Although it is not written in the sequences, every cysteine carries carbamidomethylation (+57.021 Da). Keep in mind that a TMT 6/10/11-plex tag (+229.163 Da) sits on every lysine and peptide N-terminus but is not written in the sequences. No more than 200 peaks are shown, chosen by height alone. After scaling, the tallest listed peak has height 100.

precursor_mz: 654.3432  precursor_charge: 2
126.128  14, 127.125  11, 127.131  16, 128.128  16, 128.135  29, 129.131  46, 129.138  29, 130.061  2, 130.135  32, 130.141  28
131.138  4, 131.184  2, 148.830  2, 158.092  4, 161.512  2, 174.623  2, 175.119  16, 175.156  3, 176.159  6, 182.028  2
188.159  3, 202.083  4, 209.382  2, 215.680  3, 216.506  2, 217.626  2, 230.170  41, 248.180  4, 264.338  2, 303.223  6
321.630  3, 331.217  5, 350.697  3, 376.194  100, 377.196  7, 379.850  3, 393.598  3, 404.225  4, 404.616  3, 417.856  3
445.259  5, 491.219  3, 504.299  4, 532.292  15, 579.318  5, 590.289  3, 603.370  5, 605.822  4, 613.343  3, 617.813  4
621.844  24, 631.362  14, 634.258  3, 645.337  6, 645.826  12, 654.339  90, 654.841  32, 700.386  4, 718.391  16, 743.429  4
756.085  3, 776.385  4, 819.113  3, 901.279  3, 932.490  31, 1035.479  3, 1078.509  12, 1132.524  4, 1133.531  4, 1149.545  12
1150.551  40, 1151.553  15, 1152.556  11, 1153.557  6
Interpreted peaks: 175.119 [y(1) +R] | 376.194 [y(4) +GGS] | 491.219 [y(5) +D] | 590.289 [y(6) +V] | 776.385 [y(8) +VS] | 331.217 [b(1) +T] | 445.259 [b(2) +N] | 532.292 [b(3) +S] | 631.362 [b(4) +V] | 718.391 [b(5) +S] | 932.490 [b(7) +VD] | 158.092 [y(1)-NH3] | 613.343 [b(4)-H2O] | 700.386 [b(5)-H2O] | 303.223 [a(1)] | 504.299 [a(3)] | 645.337 [parent-H2O++] | 645.826 [parent-NH3++] | 654.339 [parent++] | 202.083 [NS internal] | 230.170 [whole tag] | 126.128 [reporter ion] | 127.125 [reporter ion] | 127.131 [reporter ion] | 128.128 [reporter ion] | 128.135 [reporter ion] | 129.131 [reporter ion] | 129.138 [reporter ion] | 130.135 [reporter ion] | 130.141 [reporter ion] | 131.138 [reporter ion] | 377.196 [y(4) 13C] | 654.841 [parent++ 13C]
Possible peptides:
- TNSVSVDGGSR 99%
Modified residues: only the fixed ones | Molecular formula: C49[13C]4H91N16[15N]O21 | Calculated mass: 1306.6680 Da | Mass error: +2.9 ppm | Intensity explained: 74% | Bonds covered: 8 of 10 | From protein: Arf-GAP with SH3 domain, ANK repeat and PH domain-containing protein 2 (ASAP2, O43150) | Organism: Homo sapiens

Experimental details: Organism: Homo sapiens. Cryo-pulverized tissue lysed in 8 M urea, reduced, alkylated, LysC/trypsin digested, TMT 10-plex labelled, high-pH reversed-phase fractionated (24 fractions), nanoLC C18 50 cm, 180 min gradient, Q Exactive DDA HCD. Experimental condition: material: lung tissue; clinical group: never-smoker lung adenocarcinoma without EGFR or ALK alteration; extract: tryptic peptides, high-pH reversed-phase fraction, global proteome; fraction: 22. The enzyme used for digestion was trypsin. For these measurements the instrument was Q Exactive and fragmentation was done by HCD.